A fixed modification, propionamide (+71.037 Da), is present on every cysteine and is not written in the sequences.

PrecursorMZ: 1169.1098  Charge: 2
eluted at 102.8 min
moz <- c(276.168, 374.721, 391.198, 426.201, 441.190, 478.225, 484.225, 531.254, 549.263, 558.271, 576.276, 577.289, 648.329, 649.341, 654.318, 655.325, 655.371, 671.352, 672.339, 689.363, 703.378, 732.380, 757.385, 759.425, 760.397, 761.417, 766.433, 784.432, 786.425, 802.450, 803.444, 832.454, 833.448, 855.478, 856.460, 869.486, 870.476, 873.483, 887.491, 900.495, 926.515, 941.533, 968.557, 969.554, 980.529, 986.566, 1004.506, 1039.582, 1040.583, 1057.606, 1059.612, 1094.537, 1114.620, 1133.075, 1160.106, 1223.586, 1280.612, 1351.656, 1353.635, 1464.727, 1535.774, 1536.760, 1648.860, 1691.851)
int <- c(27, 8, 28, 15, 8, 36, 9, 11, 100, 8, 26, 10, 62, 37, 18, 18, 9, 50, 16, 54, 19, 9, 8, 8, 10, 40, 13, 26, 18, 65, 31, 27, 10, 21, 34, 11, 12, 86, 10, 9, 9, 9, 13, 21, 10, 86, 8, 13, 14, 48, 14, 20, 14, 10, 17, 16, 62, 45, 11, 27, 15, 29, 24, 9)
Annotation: 276.168 [y2] | 391.198 [y3] | 478.225 [y4] | 549.263 [y5] | 648.329 [y6] | 761.417 [y7] | 832.454 [y8] | 1094.537 [y10] | 1223.586 [y11] | 1280.612 [y12] | 1351.656 [y13] | 1464.727 [y14] | 1535.774 [y15] | 1648.860 [y16] | 576.276 [b6] | 689.363 [b7] | 802.450 [b8] | 873.483 [b9] | 986.566 [b10] | 1057.606 [b11] | 1114.620 [b12] | 531.254 [y5-18] | 558.271 [b6-18] | 671.352 [b7-18] | 672.339 [b7-17] | 784.432 [b8-18] | 855.478 [b9-18] | 856.460 [b9-17] | 968.557 [b10-18] | 969.554 [b10-17] | 1039.582 [b11-18] | 1040.583 [b11-17] | 1160.106 [prec-18^2+]
Rank 1: VFNGGTILAIAGEDFAIVASDTR
P(correct): 99%
Modified residues: none
Calculated monoisotopic mass: 2336.2012 Da
Precursor mass error: +1.6 ppm
Matched intensity: 74%
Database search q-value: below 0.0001
Species: Homo sapiens

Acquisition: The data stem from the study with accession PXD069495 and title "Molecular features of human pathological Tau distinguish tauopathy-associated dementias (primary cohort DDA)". Taxonomy: Homo sapiens. Conditions of this sample: material: cerebral cortex; clinical group: chronic traumatic encephalopathy; extract: sarkosyl-insoluble fraction. Cleaved with trypsin. The peptides were measured on timsTOF Pro.